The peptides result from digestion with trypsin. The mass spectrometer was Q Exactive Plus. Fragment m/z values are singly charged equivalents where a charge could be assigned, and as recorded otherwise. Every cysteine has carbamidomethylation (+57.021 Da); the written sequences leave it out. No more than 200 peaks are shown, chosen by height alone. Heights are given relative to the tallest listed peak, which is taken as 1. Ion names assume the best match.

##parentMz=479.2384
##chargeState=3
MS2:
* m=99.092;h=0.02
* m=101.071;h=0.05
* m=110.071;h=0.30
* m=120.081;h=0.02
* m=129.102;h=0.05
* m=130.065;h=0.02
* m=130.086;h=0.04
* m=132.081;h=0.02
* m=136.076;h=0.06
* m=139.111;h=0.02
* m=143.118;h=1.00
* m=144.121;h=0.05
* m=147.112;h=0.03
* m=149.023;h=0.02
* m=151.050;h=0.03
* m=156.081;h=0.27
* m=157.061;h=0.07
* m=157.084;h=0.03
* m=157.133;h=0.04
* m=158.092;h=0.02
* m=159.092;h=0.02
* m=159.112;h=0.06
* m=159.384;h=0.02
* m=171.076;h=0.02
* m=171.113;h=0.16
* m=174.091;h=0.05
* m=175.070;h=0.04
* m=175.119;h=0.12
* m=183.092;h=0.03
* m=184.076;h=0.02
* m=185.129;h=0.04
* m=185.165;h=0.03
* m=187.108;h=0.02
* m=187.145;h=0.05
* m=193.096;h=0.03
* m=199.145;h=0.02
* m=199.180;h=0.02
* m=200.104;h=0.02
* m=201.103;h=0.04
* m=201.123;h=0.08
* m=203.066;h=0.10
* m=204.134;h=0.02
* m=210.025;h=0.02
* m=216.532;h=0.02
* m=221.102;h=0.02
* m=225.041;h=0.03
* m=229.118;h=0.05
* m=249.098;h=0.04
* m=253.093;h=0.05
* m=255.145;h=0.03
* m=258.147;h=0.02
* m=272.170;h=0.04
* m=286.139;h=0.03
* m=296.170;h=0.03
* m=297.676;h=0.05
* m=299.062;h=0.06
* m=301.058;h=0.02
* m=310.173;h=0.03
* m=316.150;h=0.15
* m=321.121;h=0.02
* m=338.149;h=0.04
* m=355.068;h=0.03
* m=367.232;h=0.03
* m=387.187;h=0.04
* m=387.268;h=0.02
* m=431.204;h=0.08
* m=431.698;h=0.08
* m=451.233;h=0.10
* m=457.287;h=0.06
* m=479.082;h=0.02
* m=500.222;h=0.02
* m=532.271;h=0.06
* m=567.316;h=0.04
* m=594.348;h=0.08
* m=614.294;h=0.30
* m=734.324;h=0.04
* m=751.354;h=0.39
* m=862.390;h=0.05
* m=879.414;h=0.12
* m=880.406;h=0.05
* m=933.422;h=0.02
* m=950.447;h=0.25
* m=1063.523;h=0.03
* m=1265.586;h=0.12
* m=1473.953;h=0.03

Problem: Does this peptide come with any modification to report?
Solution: Yes, this peptide has dioxidation on M11.

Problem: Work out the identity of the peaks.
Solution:
m/z 175.119: y1 +R
m/z 338.149: y2 +M[Dioxidation]
m/z 451.233: y3 +L
m/z 614.294: y4 +Y
m/z 751.354: y5 +H
m/z 879.414: y6 +Q
m/z 950.447: y7 +A
m/z 532.271: y8^2 +L
m/z 1265.586: y10 +SD
m/z 171.113: b2 +GI
m/z 258.147: b3 +S
m/z 158.092: y1-17
m/z 321.121: y2-17
m/z 734.324: y5-17
m/z 862.390: y6-17
m/z 431.698: y6-17^2
m/z 933.422: y7-17
m/z 143.118: a2
m/z 157.133: internal LA-28
m/z 175.070: internal SD-28
m/z 185.129: internal LA
m/z 200.104: internal AQ
m/z 201.123: internal IS
m/z 203.066: internal SD
m/z 229.118: internal DL
m/z 316.150: internal ISD
m/z 387.187: internal SDLA
m/z 500.222: internal AQHY
m/z 101.071: imm Q
m/z 110.071: imm H
m/z 136.076: imm Y
m/z 144.121: a2 iso1

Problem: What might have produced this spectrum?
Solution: GISDLAQHYLM[Dioxidation]R
Confidence: 90%
Lower-ranked matches: none in contention

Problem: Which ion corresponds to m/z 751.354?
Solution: The signal at m/z 751.354 corresponds to y5, namely the last 5 residues (HYLMR), charge 1+.